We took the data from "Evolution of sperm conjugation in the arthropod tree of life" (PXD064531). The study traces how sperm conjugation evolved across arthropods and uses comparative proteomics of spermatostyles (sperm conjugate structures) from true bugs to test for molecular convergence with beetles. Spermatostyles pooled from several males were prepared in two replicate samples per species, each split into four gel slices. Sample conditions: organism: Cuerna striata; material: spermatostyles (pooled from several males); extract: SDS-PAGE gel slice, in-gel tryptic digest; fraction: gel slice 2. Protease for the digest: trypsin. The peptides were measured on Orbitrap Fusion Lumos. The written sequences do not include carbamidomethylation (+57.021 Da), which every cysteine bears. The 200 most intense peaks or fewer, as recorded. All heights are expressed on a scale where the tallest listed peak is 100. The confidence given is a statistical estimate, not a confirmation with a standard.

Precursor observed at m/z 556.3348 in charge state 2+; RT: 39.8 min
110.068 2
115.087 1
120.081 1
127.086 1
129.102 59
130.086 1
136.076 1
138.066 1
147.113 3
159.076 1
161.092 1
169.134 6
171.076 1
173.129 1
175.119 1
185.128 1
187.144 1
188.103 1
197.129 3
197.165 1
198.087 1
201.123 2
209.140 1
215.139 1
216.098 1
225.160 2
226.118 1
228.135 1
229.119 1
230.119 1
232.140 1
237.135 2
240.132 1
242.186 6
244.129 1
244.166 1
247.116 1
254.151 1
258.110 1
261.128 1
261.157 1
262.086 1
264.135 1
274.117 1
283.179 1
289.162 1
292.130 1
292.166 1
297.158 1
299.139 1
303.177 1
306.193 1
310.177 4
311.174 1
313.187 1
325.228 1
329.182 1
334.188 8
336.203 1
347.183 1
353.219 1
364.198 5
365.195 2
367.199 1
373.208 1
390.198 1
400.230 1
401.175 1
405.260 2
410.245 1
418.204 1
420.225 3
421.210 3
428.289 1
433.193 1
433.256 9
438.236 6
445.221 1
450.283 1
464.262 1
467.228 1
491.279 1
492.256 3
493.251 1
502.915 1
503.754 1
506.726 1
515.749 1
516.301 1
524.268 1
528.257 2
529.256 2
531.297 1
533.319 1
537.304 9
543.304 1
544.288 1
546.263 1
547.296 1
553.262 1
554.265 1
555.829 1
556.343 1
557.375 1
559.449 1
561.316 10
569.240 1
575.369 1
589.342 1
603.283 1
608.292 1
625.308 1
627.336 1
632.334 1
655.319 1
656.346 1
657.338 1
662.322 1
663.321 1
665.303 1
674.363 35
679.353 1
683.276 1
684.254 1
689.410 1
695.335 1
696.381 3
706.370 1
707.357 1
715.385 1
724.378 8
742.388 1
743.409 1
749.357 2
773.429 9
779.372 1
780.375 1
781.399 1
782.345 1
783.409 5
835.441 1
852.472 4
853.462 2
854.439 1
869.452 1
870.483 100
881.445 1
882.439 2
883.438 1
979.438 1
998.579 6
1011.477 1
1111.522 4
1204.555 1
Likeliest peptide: LKPVHVQYK
P(correct): 99%
Elemental formula: C53H86N14O12
Bond coverage: 8 of 8
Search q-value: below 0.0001
Peak labels: 129.102: y1-H2O, 130.086: y1-NH3, 136.076: imm(Y), 147.113: y1, 169.134: int. PV-CO, 197.129: int. PV, 209.140: int. VH-CO, 225.160: b2-NH3, 228.135: int. VQ, 237.135: int. VH, 242.186: b2, 264.135: int. QY-CO, 292.130: int. QY, 292.166: y2-H2O, 310.177: y2, 334.188: int. PVH, 336.203: int. VHV, 365.195: int. HVQ, 420.225: y3-H2O, 421.210: y3-NH3, 433.256: int. PVHV, 438.236: y3, 464.262: int. VHVQ, 491.279: y8-NH3^2+, 528.257: int. HVQY, 537.304: y4, 561.316: int. PVHVQ, 575.369: b5, 657.338: y5-NH3, 674.363: y5, 724.378: int. PVHVQY, 773.429: y6, 853.462: y7-NH3, 870.483: y7, 998.579: y8